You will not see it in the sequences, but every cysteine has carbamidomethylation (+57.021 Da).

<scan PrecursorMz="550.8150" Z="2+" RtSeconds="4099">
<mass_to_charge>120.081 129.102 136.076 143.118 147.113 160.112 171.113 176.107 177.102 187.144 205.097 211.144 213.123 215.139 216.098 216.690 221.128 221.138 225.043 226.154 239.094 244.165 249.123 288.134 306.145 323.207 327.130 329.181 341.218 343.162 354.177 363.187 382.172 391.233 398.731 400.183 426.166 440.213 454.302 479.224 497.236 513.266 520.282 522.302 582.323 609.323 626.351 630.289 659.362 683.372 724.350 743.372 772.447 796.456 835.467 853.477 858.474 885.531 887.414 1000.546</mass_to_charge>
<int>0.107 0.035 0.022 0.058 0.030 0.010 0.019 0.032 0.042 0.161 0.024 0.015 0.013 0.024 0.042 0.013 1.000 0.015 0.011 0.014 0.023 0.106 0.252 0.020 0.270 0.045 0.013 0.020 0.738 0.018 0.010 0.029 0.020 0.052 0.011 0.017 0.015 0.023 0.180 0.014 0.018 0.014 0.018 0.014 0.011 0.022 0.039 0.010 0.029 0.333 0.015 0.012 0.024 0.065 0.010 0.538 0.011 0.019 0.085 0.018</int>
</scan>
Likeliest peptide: SQLLHIFSR
ID confidence: high, 90%
Theoretical neutral mass: 1099.6138 Da
Cleavages seen: 4 of 8
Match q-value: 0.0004
From protein: Conserved oligomeric Golgi complex subunit 4 (A0A0F7SR82)
Protein's organism: Phaffia rhodozyma
Labelled peaks: 522.302 [y(4)] | 659.362 [y(5)] | 772.447 [y(6)] | 885.531 [y(7)] | 216.098 [b(2)] | 329.181 [b(3)] | 120.081 [imm(F)]
Another precursor seems to contribute: TFGIGGDLPPK [z=2] - 147.113 [y(1)] | 244.165 [y(2)] | 249.123 [b(2)] | 306.145 [b(3)] | 341.218 [y(3)] | 454.302 [y(4)] | 626.351 [y(6)] | 683.372 [y(7)] | 796.456 [y(8)] | 853.477 [y(9)] | 1000.546 [y(10)]

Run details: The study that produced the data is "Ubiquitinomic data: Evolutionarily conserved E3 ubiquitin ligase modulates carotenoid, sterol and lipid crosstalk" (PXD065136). The sample analysed here came from Phaffia rhodozyma. Conditions of this sample: strain: CBS 6938; material: cells; time: 12 h culture; extract: K-ε-GG ubiquitin remnant peptide enrichment. The digesting enzyme was trypsin. Tandem mass spectra were obtained on Q Exactive HF-X by means of HCD fragmentation.